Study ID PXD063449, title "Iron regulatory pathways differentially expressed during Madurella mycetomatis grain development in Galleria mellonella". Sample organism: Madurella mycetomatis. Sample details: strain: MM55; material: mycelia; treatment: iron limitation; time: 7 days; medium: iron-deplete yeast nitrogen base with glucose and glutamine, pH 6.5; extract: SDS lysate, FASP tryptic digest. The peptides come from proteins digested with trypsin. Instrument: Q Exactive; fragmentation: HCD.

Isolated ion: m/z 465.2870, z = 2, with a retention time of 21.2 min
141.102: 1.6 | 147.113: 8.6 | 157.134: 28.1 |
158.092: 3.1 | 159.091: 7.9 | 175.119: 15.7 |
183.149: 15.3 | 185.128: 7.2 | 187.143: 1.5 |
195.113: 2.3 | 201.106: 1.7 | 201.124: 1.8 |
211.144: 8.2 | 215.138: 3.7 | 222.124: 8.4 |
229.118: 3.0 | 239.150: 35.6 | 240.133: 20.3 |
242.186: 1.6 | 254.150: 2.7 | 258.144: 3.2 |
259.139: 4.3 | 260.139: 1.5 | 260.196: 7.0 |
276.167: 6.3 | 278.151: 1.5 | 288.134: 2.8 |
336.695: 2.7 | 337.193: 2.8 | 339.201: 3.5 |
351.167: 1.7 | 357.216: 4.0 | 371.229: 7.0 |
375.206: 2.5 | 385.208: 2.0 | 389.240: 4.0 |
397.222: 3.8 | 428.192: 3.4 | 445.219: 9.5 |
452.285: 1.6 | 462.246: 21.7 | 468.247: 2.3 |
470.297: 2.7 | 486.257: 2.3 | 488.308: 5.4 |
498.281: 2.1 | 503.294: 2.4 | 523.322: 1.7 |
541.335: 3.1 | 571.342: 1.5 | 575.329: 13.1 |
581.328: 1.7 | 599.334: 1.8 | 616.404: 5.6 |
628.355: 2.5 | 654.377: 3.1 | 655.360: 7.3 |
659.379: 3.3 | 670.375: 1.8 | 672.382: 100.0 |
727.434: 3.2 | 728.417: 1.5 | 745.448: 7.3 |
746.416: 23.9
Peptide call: ALEKVELK
Certainty: 0.99
PTMs: none | Error: +0.1 ppm | Protein's organism: Madurella mycetomatis | Observed mass: 928.559 Da | Order not shown by the fragments: A1-L2
Ion assignments: 147.11 is y_1, 157.13 is a_2, 185.13 is b_2, 242.19 is y_2-H2O, 260.20 is y_2, 371.23 is y_3-H2O, 389.24 is y_3, 470.30 is y_4-H2O, 488.31 is y_4, 523.32 is b_5-H2O, 541.34 is b_5, 616.40 is y_5, 670.38 is b_6, 727.43 is y_6-H2O, 728.42 is y_6-NH3, 745.45 is y_6